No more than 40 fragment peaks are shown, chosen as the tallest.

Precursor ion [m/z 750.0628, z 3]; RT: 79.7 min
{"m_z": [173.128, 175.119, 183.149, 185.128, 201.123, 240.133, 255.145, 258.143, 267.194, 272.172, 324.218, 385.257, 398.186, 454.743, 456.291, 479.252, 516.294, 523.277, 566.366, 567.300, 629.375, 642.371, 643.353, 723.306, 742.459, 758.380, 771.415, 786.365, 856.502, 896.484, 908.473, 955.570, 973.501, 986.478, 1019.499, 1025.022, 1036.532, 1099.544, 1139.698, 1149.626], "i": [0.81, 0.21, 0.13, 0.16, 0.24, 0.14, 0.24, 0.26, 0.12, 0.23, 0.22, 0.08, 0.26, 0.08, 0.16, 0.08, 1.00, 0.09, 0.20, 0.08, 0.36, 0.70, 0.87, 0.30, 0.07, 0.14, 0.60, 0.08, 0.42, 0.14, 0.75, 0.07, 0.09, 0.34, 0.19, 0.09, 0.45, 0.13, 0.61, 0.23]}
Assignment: SLGAEKDGLDIIQHEWALPR
Match confidence: 0.99
Mods: none
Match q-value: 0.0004
Source protein: ER membrane protein complex subunit 3 (At4g12590, Q9SU27)
Location: 213-232
Taxon: Arabidopsis thaliana
Neutral mass: 2247.167 Da
Residues the ladder does not order: S1-L2, A4-G8, L9-D10
Ions assigned: a2 at 173.128 | y7 at 908.473 | y5 at 642.371 | y6 at 771.415 | y8 at 1036.532 | b10 at 986.478 | b3 at 258.143 | b2 at 201.123 | y2-NH3 at 255.145 | y2 at 272.172 | y9 at 1149.626 | y1 at 175.119 | y8-NH3 at 1019.499 | internal AL at 185.128 | y4 at 456.291 | b8 at 758.380 | b3-H2O at 240.133 | b11 at 1099.544 | y7 2+ at 454.743 | y3 at 385.257

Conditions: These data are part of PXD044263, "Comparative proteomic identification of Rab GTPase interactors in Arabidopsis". This sample is of Arabidopsis thaliana origin. Conditions of this sample: strain: Col-0; material: roots; treatment: naphthyl acetic acid; dose: 5 µM; time: 3 days after treatment (17 days growth); medium: 0.3x Murashige and Skoog, 1% sucrose, liquid; extract: anti-GFP co-immunoprecipitation of crosslinked microsomes. Proteins were subjected to digestion with trypsin. Mass spectrometer: Q Exactive.